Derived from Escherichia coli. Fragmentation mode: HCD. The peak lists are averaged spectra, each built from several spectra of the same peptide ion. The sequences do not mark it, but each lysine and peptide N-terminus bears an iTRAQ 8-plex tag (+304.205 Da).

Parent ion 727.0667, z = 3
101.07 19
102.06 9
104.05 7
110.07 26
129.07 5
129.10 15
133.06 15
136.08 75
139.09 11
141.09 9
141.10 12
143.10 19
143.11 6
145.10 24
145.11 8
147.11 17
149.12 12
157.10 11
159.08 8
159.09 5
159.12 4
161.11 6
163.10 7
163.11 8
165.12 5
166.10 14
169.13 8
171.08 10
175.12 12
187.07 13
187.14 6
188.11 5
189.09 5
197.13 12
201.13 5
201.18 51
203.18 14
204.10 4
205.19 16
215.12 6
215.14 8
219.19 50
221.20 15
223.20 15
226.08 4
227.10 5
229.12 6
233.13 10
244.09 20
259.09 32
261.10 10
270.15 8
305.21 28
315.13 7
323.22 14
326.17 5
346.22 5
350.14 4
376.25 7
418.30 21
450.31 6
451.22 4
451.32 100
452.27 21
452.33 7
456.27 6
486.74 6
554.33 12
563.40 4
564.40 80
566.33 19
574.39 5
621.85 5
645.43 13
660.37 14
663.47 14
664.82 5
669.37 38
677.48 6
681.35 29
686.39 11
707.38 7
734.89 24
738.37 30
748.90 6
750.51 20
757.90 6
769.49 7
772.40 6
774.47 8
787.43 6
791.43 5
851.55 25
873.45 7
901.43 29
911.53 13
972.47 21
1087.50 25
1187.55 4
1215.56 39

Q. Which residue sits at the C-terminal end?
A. K (lysine).

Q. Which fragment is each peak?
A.
451.32 → y(1)
564.40 → y(2)
663.47 → y(3)
750.51 → y(4)
851.55 → y(5)
566.33 → b(2)
681.35 → b(3)
738.37 → b(4)
901.43 → b(5)
972.47 → b(6)
1087.50 → b(7)
1215.56 → b(8)
873.45 → a(5)
1187.55 → a(8)
315.13 → internal-ADQ
350.14 → internal-YAD
101.07 → immonium Q
136.08 → immonium Y
305.21 → intact tag
452.33 → y(1) isotope

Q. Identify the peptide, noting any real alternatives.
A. FNN(deam)GYADQITSVLK
Match confidence: 0.98

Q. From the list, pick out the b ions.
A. b2, b3, b4, b5, b6, b7 and b8.

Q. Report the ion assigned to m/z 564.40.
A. The peak at m/z 564.40 is assigned to y(2), which represents the last 2 residues (LK), charge 1+.